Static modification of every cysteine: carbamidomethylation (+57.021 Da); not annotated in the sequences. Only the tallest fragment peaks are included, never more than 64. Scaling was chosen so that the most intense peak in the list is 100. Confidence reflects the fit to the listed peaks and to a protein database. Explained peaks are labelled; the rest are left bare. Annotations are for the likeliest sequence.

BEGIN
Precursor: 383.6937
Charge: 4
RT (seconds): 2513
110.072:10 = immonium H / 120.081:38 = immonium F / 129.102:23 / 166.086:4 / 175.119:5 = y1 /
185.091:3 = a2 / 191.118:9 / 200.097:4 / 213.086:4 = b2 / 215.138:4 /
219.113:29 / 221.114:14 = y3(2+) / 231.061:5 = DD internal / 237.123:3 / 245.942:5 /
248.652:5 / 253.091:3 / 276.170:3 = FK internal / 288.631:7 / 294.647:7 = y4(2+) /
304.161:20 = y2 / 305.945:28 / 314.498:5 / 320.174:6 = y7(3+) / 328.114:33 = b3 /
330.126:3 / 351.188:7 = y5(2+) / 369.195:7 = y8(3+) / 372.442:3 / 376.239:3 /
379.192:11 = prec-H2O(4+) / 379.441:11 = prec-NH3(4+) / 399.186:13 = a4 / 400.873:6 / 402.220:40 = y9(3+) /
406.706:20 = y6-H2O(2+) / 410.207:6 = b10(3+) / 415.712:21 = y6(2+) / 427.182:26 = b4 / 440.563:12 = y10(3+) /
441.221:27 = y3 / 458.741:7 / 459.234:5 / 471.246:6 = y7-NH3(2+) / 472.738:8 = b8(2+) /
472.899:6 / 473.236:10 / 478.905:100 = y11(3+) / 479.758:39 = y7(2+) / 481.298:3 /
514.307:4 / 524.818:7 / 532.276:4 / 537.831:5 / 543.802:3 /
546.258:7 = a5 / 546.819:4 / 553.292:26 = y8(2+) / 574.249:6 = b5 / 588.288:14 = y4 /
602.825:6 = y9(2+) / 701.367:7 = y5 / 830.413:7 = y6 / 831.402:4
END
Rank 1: PDDVFKEIFHER (high, 99%)
Modified residues: none | Elemental formula: C70H102N18O21 | Share of listed intensity explained: 74% | Bonds covered: 11 of 11

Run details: The sample: run type: standard. MS2 fragmentation method: HCD. No biological sample was used; the peptides were synthesised.